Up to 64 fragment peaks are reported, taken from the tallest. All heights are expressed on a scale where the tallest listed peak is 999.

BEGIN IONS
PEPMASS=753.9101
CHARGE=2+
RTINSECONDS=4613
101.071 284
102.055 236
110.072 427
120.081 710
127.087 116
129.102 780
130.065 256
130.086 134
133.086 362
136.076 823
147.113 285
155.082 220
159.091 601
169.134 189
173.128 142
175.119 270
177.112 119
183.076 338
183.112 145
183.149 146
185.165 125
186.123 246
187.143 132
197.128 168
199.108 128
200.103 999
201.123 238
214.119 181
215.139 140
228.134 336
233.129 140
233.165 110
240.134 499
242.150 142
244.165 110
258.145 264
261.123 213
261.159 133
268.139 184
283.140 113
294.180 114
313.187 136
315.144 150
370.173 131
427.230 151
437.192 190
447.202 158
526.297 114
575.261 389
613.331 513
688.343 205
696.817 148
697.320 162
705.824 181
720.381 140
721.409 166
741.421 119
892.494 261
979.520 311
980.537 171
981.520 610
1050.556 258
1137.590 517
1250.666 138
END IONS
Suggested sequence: AQLNVPYWQIFK - 99%
Modified residues: none; Precursor mass error: +1.7 ppm; Backbone bonds with an ion: 7 of 11
Assigned peaks: 101.071 -> immonium Q, 120.081 -> immonium F, 129.102 -> y1-H2O, 130.086 -> y1-NH3, 136.076 -> immonium Y, 147.113 -> y1, 159.091 -> immonium W, 183.076 -> b2-NH3, 200.103 -> b2, 294.180 -> y2, 313.187 -> b3, 427.230 -> b4, 447.202 -> internal PYW, 526.297 -> b5, 575.261 -> internal PYWQ, 688.343 -> internal PYWQI, 721.409 -> y5, 981.520 -> y7

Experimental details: Origin (species): Drosophila melanogaster. The digestion used trypsin. MS2 spectra: HCD, acquired on Q Exactive.